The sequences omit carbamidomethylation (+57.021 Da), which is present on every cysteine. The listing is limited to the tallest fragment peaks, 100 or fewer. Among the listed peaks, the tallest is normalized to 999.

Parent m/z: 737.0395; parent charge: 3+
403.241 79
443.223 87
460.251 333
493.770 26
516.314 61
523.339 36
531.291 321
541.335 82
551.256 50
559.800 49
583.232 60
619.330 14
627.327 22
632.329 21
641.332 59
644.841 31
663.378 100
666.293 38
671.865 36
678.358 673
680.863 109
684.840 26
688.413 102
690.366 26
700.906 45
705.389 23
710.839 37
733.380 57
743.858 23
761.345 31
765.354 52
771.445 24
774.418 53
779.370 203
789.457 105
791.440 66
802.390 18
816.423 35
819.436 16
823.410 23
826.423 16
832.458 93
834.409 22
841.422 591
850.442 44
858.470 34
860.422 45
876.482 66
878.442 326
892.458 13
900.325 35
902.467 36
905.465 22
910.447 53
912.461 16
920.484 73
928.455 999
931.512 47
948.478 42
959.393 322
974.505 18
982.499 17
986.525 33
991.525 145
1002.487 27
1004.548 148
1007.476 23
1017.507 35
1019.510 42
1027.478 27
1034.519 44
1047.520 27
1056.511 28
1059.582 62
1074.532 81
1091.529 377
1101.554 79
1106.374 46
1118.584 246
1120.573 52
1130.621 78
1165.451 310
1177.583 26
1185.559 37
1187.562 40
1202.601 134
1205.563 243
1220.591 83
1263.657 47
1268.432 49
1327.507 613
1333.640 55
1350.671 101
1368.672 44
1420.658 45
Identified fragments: 443.223 [y4-NH3] | 460.251 [y4] | 493.770 [b9-H2O++] | 531.291 [y5] | 541.335 [b5] | 559.800 [b10++] | 632.329 [b11-H2O++] | 641.332 [b11++] | 678.358 [y6] | 684.840 [b12++] | 688.413 [b6] | 710.839 [y12++] | 761.345 [y13++] | 771.445 [b7-H2O] | 789.457 [b7] | 823.410 [y7-H2O] | 841.422 [y7] | 858.470 [b8-H2O] | 876.482 [b8] | 910.447 [y8-H2O] | 928.455 [y8] | 986.525 [b9-H2O] | 1004.548 [b9] | 1091.529 [y9] | 1101.554 [b10-NH3] | 1118.584 [b10] | 1187.562 [y10-H2O] | 1205.563 [y10] | 1263.657 [b11-H2O] | 1333.640 [y11] | 1350.671 [b12-H2O] | 1368.672 [b12] | 1420.658 [y12]
Match: VAEKLFTSQNYSYFAPTSR, very strong
Theoretical neutral mass: 2208.0851 Da | Residues the ladder does not order: V1-L5, P16-R19

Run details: Organism(s): Arabidopsis thaliana. Strep-Tactin XT affinity purification, SDS-PAGE, 6 gel slices per lane, in-gel trypsin digestion, nanoLC C18 100 min gradient, Q Exactive data-dependent MS/MS. The sample was digested using trypsin. MS/MS acquired on Q Exactive.